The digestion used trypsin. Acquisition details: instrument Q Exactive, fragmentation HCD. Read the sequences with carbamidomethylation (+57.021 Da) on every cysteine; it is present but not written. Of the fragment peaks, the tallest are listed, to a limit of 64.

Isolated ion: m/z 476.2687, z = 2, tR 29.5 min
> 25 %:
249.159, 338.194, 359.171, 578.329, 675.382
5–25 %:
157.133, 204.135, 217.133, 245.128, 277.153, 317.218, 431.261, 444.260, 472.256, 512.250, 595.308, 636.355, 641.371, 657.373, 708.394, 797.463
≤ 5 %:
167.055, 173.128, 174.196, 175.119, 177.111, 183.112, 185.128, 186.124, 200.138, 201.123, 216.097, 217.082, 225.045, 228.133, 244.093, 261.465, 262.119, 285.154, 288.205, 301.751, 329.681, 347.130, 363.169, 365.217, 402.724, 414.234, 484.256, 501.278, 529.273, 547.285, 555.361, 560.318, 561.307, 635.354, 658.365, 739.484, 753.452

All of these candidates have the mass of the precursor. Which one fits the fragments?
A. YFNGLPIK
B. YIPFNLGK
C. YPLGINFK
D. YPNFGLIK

Option B, YIPFNLGK.

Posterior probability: 0.99
Peaks accounted for: 204.135 is y2 +GK, 317.218 is y3 +L, 431.261 is y4 +N, 578.329 is y5 +F, 675.382 is y6 +P, 338.194 is y6++, 277.153 is b2 +YI, 186.124 is y2-H2O, 414.234 is y4-NH3, 561.307 is y5-NH3, 329.681 is y6-NH3++, 249.159 is a2, 200.138 is internal-NL-CO, 217.133 is internal-PF-CO, 228.133 is internal-NL, 245.128 is internal-PF, 262.119 is internal-FN, 285.154 is internal-NLG, 359.171 is internal-PFN, 472.256 is internal-IPFN, 529.273 is internal-PFNLG